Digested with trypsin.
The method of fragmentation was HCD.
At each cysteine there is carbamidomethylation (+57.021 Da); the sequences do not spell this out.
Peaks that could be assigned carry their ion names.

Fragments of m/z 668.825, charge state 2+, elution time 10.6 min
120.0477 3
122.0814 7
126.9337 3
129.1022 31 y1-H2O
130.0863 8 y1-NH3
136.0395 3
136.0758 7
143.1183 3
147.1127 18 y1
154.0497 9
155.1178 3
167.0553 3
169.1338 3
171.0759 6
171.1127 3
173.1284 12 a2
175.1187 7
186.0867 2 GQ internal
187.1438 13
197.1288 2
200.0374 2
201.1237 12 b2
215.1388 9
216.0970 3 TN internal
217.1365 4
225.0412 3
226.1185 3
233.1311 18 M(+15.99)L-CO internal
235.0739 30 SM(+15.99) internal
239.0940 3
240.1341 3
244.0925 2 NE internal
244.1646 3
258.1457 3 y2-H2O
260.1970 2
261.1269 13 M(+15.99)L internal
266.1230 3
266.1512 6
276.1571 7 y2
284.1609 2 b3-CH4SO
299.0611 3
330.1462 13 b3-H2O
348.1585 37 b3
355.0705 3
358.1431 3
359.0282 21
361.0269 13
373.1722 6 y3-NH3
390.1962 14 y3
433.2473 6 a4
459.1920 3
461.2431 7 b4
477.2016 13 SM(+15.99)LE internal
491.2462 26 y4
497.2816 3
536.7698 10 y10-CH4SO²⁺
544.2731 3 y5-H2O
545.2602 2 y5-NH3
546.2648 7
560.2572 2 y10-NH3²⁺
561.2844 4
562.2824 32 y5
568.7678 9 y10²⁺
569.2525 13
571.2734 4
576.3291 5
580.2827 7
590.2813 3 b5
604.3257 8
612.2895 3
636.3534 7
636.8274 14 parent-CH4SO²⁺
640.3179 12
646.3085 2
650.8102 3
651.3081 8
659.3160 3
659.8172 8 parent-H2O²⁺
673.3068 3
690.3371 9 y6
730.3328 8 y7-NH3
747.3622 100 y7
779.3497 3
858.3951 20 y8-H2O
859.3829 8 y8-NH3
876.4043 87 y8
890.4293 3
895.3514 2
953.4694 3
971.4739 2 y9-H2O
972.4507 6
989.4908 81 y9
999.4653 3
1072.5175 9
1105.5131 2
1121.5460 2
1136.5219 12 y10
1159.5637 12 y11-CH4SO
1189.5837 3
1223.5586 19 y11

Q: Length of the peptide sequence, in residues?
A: Peptide length = 12 residues.

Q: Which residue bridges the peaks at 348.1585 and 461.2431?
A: The gap comes to 113.0846. The residue that fits is leucine or isoleucine (L/I), residue mass 113.0841.

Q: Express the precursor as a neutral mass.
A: From (m/z − 1.00728) × 2 we get 1335.635 Da.

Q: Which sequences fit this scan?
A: ISM(+15.99)LEGQATNEK [near certain, 99%]

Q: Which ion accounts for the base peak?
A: The peak at m/z 747.3622 belongs to y7, i.e. the last 7 residues (GQATNEK), charge 1+.

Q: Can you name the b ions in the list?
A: b2, b3, b4 and b5.